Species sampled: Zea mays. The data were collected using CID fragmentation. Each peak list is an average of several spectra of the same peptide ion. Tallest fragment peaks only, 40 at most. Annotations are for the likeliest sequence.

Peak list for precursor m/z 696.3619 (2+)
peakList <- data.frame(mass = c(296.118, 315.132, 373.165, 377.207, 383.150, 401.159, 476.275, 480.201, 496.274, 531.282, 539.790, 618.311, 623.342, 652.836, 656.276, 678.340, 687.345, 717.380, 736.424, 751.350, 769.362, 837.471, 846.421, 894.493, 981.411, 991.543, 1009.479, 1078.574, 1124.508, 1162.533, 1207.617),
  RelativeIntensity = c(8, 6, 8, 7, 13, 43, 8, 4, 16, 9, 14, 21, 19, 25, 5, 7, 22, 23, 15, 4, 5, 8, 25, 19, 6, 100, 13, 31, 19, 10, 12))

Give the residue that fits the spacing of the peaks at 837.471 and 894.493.
Gap of 57.022 observed, consistent with residue mass 57.021 for glycine (G).

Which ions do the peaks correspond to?
377.207  y3
476.275  y4
623.342  y5
736.424  y6
837.471  y7
894.493  y8
991.543  y9
496.274  y9^2
1078.574  y10
539.790  y10^2
1207.617  y11
652.836  y12^2
401.159  b4
656.276  b7
769.362  b8
531.282  y10-17^2
296.118  b3-18
383.150  b4-18
480.201  b5-18
751.350  b8-18
373.165  a4
687.345  precursor-18^2

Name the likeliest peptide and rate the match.
SPESPGTLFVTTR (prob. 0.99)

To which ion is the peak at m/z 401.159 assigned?
For m/z 401.159, the assignment is b4: the first 4 residues (SPES), charge 1+.

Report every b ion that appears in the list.
b4, b7 and b8.

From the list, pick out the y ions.
y3, y4, y5, y6, y7, y8, y9, y10, y11 and y12.